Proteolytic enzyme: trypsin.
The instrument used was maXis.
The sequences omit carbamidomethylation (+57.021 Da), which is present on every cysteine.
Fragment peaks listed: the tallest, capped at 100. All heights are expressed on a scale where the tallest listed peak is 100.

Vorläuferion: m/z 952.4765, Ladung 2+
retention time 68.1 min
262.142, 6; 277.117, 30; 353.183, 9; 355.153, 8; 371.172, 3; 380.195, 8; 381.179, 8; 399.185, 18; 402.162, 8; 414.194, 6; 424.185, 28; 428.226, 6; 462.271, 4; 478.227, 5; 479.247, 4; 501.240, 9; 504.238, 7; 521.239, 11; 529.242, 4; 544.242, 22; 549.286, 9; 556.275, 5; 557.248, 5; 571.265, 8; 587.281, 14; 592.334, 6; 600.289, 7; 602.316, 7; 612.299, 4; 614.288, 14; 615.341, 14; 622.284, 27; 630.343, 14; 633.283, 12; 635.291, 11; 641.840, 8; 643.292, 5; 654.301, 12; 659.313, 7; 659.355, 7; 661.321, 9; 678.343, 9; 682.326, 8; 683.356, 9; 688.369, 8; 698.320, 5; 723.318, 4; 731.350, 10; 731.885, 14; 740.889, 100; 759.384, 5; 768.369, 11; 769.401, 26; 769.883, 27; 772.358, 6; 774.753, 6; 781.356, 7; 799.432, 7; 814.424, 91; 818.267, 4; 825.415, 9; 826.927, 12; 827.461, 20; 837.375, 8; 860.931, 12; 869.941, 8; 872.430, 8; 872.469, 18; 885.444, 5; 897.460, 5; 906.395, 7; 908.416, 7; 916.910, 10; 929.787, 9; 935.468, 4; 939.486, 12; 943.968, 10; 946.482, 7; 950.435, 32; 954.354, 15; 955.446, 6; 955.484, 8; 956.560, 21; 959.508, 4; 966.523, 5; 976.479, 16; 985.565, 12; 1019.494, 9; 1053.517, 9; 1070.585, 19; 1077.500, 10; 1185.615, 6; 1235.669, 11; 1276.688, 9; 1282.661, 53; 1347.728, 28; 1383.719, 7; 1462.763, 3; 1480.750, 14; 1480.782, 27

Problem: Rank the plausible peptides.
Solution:
- FEFPTPDDKPGPPIISF | 99%

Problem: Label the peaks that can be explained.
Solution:
| m/z | ion |
|---|---|
| 277.117 | b2+ |
| 424.185 | b3+ |
| 462.271 | internal PGPPI |
| 521.239 | b4+ |
| 622.284 | b5+ |
| 641.840 | y12++ |
| 683.356 | y13-H2O++ |
| 731.885 | y14-H2O++ |
| 740.889 | y14++ |
| 769.883 | b14++ |
| 814.424 | y15++ |
| 827.461 | y8+ |
| 860.931 | b16-H2O++ |
| 869.941 | b16++ |
| 943.968 | p-NH3++ |
| 1070.585 | y10+ |
| 1077.500 | b9+ |
| 1185.615 | y11+ |
| 1282.661 | y12+ |
| 1383.719 | y13+ |
| 1462.763 | y14-H2O+ |
| 1480.782 | y14+ |

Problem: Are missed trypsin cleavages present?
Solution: The peptide contains none.

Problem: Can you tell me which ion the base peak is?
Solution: m/z 740.889 is due to y14++, that is, the last 14 residues (PTPDDKPGPPIISF), charge 2+.

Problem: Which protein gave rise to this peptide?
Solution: ABC transporter F family member 3 (ABCF3, Q8H0V6), residues 490 to 506; number of other genes with the same peptide: 1.

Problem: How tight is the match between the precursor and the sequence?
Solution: The m/z should be 952.4775 in theory, so the error is -1.0 ppm.